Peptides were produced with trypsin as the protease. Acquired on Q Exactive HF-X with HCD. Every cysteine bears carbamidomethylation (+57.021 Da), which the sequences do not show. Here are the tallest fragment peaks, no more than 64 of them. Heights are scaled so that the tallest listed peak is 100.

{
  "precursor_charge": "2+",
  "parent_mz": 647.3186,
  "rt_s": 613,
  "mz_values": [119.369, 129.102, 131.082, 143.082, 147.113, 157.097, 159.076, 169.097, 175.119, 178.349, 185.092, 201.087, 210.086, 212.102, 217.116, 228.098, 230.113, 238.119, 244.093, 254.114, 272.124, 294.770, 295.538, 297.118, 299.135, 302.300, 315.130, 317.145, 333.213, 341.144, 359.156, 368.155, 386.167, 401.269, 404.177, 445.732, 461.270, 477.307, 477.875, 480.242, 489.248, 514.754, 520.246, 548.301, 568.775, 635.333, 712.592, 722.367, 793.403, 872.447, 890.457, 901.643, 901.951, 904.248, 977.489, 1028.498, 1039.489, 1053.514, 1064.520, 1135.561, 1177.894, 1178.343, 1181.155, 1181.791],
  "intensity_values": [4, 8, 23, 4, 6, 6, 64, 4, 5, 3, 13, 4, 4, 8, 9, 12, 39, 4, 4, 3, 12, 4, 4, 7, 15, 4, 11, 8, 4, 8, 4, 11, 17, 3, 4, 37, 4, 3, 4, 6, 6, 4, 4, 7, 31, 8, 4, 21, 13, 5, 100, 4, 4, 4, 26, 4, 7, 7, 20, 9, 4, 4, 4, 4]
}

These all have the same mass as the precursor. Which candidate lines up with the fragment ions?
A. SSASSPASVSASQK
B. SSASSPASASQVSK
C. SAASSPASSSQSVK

C. Match counts for b and y ions: 1 for A, 4 for B and 17 for C.

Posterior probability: 99%
Interpreted peaks: 129.102 -> y1-H2O; 131.082 -> a2; 143.082 -> AA internal; 147.113 -> y1; 157.097 -> SP-CO internal; 159.076 -> b2; 169.097 -> PA internal; 185.092 -> SP internal; 212.102 -> b3-H2O; 230.113 -> b3; 254.114 -> SSP-H2O internal; 272.124 -> SSP internal; 299.135 -> b4-H2O; 317.145 -> b4; 333.213 -> y3; 386.167 -> b5-H2O; 404.177 -> b5; 445.732 -> y9^2; 461.270 -> y4; 480.242 -> y10-H2O^2; 489.248 -> y10^2; 548.301 -> y5; 635.333 -> y6; 722.367 -> y7; 793.403 -> y8; 872.447 -> y9-H2O; 890.457 -> y9; 977.489 -> y10; 1064.520 -> y11; 1135.561 -> y12